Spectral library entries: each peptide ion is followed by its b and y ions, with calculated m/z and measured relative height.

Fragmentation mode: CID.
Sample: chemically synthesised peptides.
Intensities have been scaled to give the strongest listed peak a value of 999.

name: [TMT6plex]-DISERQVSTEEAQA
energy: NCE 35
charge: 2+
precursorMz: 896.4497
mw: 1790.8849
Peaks
(345.197 120) = b1
(458.281 60) = b2
(529.296 30) = b7++
(545.313 30) = b3
(559.775 20) = y10++
(572.812 20) = b8++
(623.335 40) = b9++
(648.284 20) = y6
(667.813 10) = y12++
(674.356 120) = b4
(687.857 260) = b10++
(724.355 20) = y13++
(735.316 20) = y7
(752.378 529) = b11++
(787.897 210) = b12++
(830.457 100) = b5
(834.384 30) = y8
(851.926 999) = b13++
(958.516 20) = b6
(962.443 10) = y9
(1057.584 80) = b7
(1118.544 60) = y10
(1144.616 50) = b8
(1245.664 20) = b9
(1247.586 30) = y11
(1334.618 50) = y12
(1374.706 20) = b10
(1447.702 60) = y13
(1503.749 30) = b11
(1574.786 60) = b12

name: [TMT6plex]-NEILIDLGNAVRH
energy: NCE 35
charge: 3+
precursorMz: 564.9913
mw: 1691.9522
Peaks
(298.667 20) = y5++
(312.178 90) = y2
(327.178 50) = y6++
(383.720 190) = y7++
(411.246 150) = y3
(441.233 60) = y8++
(473.256 100) = b2
(482.283 120) = y4
(497.775 50) = y9++
(554.317 20) = y10++
(586.340 290) = b3
(596.326 190) = y5
(610.859 40) = y11++
(653.348 549) = y6
(699.424 599) = b4
(766.432 110) = y7
(769.449 999) = b12++
(812.508 140) = b5
(881.459 200) = y8
(927.535 400) = b6
(994.543 30) = y9
(1040.619 20) = b7
(1097.640 20) = b8

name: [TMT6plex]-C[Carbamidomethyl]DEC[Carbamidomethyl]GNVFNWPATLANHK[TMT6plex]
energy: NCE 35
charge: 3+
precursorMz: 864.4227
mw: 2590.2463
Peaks
(257.171 10) = y2++
(314.192 20) = y3++
(349.711 20) = y4++
(376.276 210) = y1
(390.201 20) = b1
(406.253 30) = y5++
(456.777 40) = y6++
(492.295 20) = y7++
(505.228 110) = b2
(513.335 170) = y2
(540.822 260) = y8++
(627.378 200) = y3
(633.861 80) = y9++
(634.270 180) = b3
(690.883 90) = y10++
(698.415 320) = y4
(764.417 60) = y11++
(794.301 100) = b4
(811.499 190) = y5
(813.951 120) = y12++
(851.323 30) = b5
(899.484 20) = y14++
(912.546 130) = y6
(965.365 270) = b6
(979.499 40) = y15++
(983.584 140) = y7
(1044.020 80) = y16++
(1064.434 410) = b7
(1080.636 999) = y8
(1101.534 30) = y17++
(1108.496 100) = b17++
(1211.502 180) = b8
(1266.716 70) = y9
(1325.545 330) = b9
(1380.759 50) = y10
(1511.625 260) = b10
(1527.827 10) = y11
(1679.714 10) = b12

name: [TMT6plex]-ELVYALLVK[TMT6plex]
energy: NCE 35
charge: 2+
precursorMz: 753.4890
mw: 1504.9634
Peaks
(359.213 290) = b1
(376.276 999) = y1
(386.778 20) = y5++
(472.297 569) = b2
(475.344 470) = y2
(517.844 20) = y7++
(571.365 739) = b3
(588.428 519) = y3
(701.512 480) = y4
(734.429 669) = b4
(772.549 410) = y5
(805.466 599) = b5
(918.550 619) = b6
(935.613 979) = y6
(1031.634 579) = b7
(1034.681 370) = y7
(1130.702 390) = b8
(1147.765 360) = y8

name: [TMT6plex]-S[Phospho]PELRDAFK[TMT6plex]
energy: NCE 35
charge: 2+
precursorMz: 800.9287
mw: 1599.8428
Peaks
(355.208 30) = y4++
(376.276 300) = y1
(397.169 330) = b1
(433.258 20) = y5++
(489.800 140) = y6++
(494.221 10) = b2
(504.242 20) = b6++
(523.344 120) = y2
(539.760 30) = b7++
(554.322 60) = y7++
(594.381 999) = y3
(602.848 929) = y8++
(613.294 200) = b8++
(623.264 220) = b3
(709.408 380) = y4
(736.348 330) = b4
(865.509 150) = y5
(892.449 90) = b5
(978.593 370) = y6
(1007.476 410) = b6
(1078.513 40) = b7
(1107.636 20) = y7
(1204.689 769) = y8
(1225.582 90) = b8

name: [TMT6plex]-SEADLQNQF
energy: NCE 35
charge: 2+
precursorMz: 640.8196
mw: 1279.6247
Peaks
(294.145 94) = y2
(408.188 281) = y3
(446.245 62) = b2
(517.282 156) = b3
(536.246 219) = y4
(745.393 468) = b5
(764.357 31) = y6
(835.394 31) = y7
(873.452 999) = b6
(987.494 281) = b7
(1115.553 31) = b8

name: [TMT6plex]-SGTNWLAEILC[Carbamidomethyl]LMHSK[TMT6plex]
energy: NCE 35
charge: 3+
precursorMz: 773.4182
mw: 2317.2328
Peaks
(300.687 167) = y3++
(317.202 24) = b1
(366.207 36) = y4++
(374.224 24) = b2
(376.276 630) = y1
(422.749 71) = y5++
(463.308 951) = y2
(475.271 83) = b3
(502.765 71) = y6++
(559.307 155) = y7++
(589.314 131) = b4
(600.367 999) = y3
(615.849 107) = y8++
(680.370 119) = y9++
(715.888 214) = y10++
(731.407 845) = y4
(844.491 250) = y5
(888.478 262) = b6
(928.473 321) = b14++
(959.515 250) = b7
(971.989 369) = b15++
(973.016 131) = y14++
(1001.526 24) = y15++
(1004.522 393) = y6
(1088.557 476) = b8
(1117.606 202) = y7
(1201.641 226) = b9
(1230.690 48) = y8
(1314.725 167) = b10
(1359.733 24) = y9
(1474.756 48) = b11
(1587.840 71) = b12
(1718.881 143) = b13

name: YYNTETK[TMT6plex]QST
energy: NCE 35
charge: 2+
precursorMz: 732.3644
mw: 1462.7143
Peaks
(327.134 108) = b2
(335.156 135) = y3
(397.234 27) = y5++
(441.177 162) = b3
(461.756 54) = y6++
(512.280 81) = y7++
(542.225 216) = b4
(565.290 81) = b7++
(569.301 405) = y8++
(629.319 513) = b8++
(650.833 162) = y9++
(671.267 378) = b5
(672.835 999) = b9++
(692.414 513) = y4
(772.315 54) = b6
(793.462 783) = y5
(922.504 270) = y6
(1023.552 243) = y7
(1129.573 648) = b7
(1137.595 189) = y8
(1257.631 27) = b8